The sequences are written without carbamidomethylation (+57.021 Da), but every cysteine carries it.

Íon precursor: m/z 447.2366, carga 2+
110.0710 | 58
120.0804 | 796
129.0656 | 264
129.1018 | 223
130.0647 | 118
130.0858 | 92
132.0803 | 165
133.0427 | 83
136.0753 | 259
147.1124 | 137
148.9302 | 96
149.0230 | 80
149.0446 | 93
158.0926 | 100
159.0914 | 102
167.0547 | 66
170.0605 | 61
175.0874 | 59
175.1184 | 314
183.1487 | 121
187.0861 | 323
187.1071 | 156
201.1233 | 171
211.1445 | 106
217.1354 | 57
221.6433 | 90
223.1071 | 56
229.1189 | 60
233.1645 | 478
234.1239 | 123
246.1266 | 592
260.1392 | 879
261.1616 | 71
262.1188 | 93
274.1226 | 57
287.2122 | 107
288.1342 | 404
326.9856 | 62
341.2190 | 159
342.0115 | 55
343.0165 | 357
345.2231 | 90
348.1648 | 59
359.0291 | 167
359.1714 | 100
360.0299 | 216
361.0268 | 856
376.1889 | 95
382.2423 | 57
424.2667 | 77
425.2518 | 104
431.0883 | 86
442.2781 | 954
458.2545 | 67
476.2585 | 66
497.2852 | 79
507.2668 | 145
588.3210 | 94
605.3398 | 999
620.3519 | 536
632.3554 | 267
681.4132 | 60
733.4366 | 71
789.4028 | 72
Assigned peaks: y1 +R 175.1184, y4 +NFA 507.2668, y5 +L 620.3519, y6 +I 733.4366, b2 +CI 274.1226, y1-NH3 158.0926, a1 133.0427, a2 246.1266, internal-ILN 341.2190, immonium F 120.0804
Assignment: CILNFAR
Estimated probability: 0.75
Could also be: TWYPLGR isolated at M+1 [0.05]
Another sequence also explains some of the peaks.

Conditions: Sampled organism(s): Saccharomyces cerevisiae. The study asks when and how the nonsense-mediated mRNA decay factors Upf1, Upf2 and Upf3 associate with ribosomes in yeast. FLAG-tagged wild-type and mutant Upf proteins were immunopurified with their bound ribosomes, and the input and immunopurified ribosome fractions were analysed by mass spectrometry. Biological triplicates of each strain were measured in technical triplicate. RNase I-digested lysates; anti-FLAG immunopurification of ribosomes; sucrose cushion pelleting; short SDS-PAGE, in-gel trypsin digestion; nanoLC C18 reversed-phase, 60 min gradient; data-dependent HCD MS/MS on Orbitrap Fusion Lumos or Q Exactive. Experimental condition: method: Orbitrap Fusion Lumos, C-terminal FLAG tag dataset. The protein sample was treated with trypsin for digestion.